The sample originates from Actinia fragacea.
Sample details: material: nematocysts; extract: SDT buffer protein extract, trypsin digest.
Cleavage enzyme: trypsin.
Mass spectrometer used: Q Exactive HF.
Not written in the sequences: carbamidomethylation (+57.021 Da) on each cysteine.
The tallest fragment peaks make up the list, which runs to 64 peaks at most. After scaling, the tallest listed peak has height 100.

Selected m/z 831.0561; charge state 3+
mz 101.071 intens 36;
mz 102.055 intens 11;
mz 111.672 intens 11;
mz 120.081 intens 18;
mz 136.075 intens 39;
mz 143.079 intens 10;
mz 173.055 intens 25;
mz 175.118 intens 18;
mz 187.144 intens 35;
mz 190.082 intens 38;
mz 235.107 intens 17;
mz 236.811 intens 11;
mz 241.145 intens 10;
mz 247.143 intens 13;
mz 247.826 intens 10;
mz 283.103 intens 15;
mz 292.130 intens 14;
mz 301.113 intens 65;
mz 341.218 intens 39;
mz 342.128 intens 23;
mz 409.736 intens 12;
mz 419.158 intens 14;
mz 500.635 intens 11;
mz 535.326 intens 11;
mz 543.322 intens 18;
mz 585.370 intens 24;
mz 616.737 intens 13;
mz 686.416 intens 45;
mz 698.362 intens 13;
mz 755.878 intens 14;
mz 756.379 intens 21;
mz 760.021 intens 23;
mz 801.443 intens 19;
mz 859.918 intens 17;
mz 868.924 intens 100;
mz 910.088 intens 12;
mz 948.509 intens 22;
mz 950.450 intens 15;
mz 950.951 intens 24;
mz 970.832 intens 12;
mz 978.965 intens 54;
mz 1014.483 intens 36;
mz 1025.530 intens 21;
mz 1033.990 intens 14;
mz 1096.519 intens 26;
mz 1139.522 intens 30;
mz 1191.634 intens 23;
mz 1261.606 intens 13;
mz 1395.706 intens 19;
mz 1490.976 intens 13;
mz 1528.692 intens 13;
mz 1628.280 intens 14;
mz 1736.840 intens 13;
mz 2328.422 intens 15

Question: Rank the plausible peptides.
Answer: DGQYAGYPEDGFDKFN[+0.9840]TPSILR (confidence 0.99)

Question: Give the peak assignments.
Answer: 101.07 [imm Q] | 102.06 [imm E] | 120.08 [imm F] | 136.08 [imm Y] | 173.06 [b2] | 175.12 [y1] | 235.11 [internal YA] | 283.10 [b3-H2O] | 292.13 [internal QY] | 301.11 [b3] | 342.13 [internal PED] | 585.37 [y5] | 686.42 [y6] | 698.36 [y12++] | 755.88 [y13++] | 756.38 [y13++ M+1] | 801.44 [y7] | 859.92 [y15-H2O++] | 868.92 [y15++] | 948.51 [y8] | 950.45 [y16++] | 950.95 [y16++ M+1] | 978.97 [y17++] | 1014.48 [y18++] | 1191.63 [y10] | 1736.84 [y15]

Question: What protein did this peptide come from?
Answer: Uncharacterized protein LOC116301202 (LOC116301202, A0A6P8IGY1, Actinia tenebrosa), residues 381 to 402.